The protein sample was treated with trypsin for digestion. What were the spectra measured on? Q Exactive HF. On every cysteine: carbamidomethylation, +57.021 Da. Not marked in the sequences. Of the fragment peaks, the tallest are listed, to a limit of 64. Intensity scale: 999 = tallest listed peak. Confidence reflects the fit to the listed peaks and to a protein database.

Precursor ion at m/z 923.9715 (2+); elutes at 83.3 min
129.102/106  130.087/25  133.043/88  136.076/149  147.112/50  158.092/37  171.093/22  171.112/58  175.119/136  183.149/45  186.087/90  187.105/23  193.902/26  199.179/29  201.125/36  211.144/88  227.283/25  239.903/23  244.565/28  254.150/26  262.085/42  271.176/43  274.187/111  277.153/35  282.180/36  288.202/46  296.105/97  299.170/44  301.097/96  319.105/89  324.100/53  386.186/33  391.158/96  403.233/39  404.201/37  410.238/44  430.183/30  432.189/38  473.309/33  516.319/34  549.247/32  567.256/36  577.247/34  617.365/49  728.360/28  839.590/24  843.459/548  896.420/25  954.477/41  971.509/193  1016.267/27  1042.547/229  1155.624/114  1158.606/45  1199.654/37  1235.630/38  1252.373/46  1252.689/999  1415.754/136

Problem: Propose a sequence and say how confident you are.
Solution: {"IGTCYPLAQPETIEVR": 0.99}

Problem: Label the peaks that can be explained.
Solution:
  1252.689 y11
  843.459 y7
  1042.547 y9
  971.509 y8
  136.076 immonium Y
  175.119 y1
  1415.754 y12
  1155.624 y10
  274.187 y2
  296.105 internal-CY-CO
  301.097 internal-GTC-H2O
  319.105 internal-GTC
  133.043 immonium C(cam)
  211.144 internal-PL
  171.112 b2
  324.100 internal-CY
  617.365 y5
  183.149 internal-PL-CO
  410.238 internal-PLAQ
  262.085 internal-TC
  954.477 y8-NH3
  403.233 y3
  1235.630 y11-NH3
  432.189 b4
  158.092 y1-NH3
  404.201 a4
  282.180 internal-PLA
  577.247 b5-H2O
  516.319 y4
  254.150 b3-H2O

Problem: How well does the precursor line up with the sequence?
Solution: Theoretical m/z = 923.9720, thus error = -0.6 ppm.

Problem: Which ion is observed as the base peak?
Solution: The ion y11 accounts for m/z 1252.689: the last 11 residues (PLAQPETIEVR), charge 1+.

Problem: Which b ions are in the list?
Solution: b2 and b4.

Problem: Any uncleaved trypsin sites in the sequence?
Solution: None were missed.